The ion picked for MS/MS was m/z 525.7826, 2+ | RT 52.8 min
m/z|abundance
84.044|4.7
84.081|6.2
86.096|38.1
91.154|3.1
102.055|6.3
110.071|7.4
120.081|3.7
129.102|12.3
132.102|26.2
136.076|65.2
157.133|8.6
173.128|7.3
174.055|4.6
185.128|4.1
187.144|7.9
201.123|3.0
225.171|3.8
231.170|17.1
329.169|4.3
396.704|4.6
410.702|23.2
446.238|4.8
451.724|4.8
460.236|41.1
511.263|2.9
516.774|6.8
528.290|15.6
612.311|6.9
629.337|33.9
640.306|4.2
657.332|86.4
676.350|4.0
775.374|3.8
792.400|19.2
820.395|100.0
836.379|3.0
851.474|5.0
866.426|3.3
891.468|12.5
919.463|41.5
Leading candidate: RLSGNEYVL - high, 99%
Modified residues: none; Molecular formula: C46H75N13O15; Calculated monoisotopic mass: 1049.5506 Da; Precursor error: +0.1 ppm; Backbone bonds with an ion: 4 of 8; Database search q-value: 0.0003; Protein match: High affinity cAMP-specific and IBMX-insensitive 3',5'-cyclic phosphodiesterase 8A (PDE8A, O60658); Position in protein: 455-463; Organism: Homo sapiens; Measured neutral mass: 1049.551 Da; Residues whose order the peaks leave open: R1-N5
Matched peaks: 132.102 -> y1 +L; 231.170 -> y2 +V; 528.290 -> b5; 657.332 -> b6 +E; 329.169 -> b6^2; 820.395 -> b7 +Y; 410.702 -> b7^2; 919.463 -> b8 +V; 460.236 -> b8^2; 511.263 -> b5-17; 640.306 -> b6-17; 451.724 -> b8-17^2; 629.337 -> a6; 792.400 -> a7; 891.468 -> a8; 516.774 -> parent-18^2; 173.128 -> internal LS-28; 201.123 -> internal LS; 84.044 -> immonium E-18; 86.096 -> immonium L/I; 102.055 -> immonium E; 136.076 -> immonium Y

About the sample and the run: The sample comes from Homo sapiens. Experimental condition: run type: fraction series; strain: SK-N-MC expressing HLA-A*02:01; material: cells; health: Ewing sarcoma; treatment: interferon gamma; dose: 100 IU/mL; time: 24 h; extract: HLA class I peptides (bb7.2 immunoprecipitation); fraction: 9. The workflow contained no protease digestion step. Run on Orbitrap Fusion, fragmented with HCD.